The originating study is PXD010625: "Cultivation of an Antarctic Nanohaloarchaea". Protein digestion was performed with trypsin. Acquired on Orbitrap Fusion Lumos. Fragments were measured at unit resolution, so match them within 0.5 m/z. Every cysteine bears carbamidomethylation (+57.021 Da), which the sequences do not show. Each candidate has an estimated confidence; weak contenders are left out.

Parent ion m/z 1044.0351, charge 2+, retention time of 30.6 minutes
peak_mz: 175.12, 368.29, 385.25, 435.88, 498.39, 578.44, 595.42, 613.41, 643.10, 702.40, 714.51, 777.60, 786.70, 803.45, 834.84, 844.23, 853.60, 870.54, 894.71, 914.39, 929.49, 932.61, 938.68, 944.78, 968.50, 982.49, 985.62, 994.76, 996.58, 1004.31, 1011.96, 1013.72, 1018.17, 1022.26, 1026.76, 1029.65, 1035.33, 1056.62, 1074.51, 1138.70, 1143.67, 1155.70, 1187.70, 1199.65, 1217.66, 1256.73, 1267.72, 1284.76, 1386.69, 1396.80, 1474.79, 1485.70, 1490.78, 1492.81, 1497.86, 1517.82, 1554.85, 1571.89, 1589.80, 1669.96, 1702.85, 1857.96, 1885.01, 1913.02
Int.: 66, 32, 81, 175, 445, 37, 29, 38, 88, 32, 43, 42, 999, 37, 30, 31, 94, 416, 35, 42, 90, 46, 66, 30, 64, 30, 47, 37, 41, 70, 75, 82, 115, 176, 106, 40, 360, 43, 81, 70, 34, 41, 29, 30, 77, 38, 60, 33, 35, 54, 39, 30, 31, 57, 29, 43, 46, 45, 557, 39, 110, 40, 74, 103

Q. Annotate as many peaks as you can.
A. 175.12 [y1 +R], 385.25 [y3 +PI], 498.39 [y4 +L], 613.41 [y5 +D], 870.54 [y7 +TR], 985.62 [y8 +D], 1056.62 [y9 +A], 1155.70 [y10 +V], 578.44 [y10++], 1284.76 [y11 +E], 643.10 [y11++], 1571.89 [y14 +GTE], 786.70 [y14++], 894.71 [y16++ +TD], 994.76 [y18++ +LS], 803.45 [b8], 932.61 [b9 +E], 1217.66 [b12 +VAD], 1474.79 [b14 +TR], 1589.80 [b15 +D], 1702.85 [b16 +L], 1913.02 [b18 +PI], 368.29 [y3-NH3], 595.42 [y5-H2O], 853.60 [y7-NH3], 968.50 [y8-NH3], 1138.70 [y10-NH3], 1267.72 [y11-NH3], 1396.80 [y12-NH3], 1497.86 [y13-NH3], 1554.85 [y14-NH3], 1669.96 [y15-NH3], 1857.96 [y17-NH3], 914.39 [b9-H2O], 1199.65 [b12-H2O], 1074.51 [a11], 1885.01 [a18], 1035.33 [p-H2O++]

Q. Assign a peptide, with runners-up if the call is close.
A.
1. VLSTDGTEEVADTRDLPIR | near certain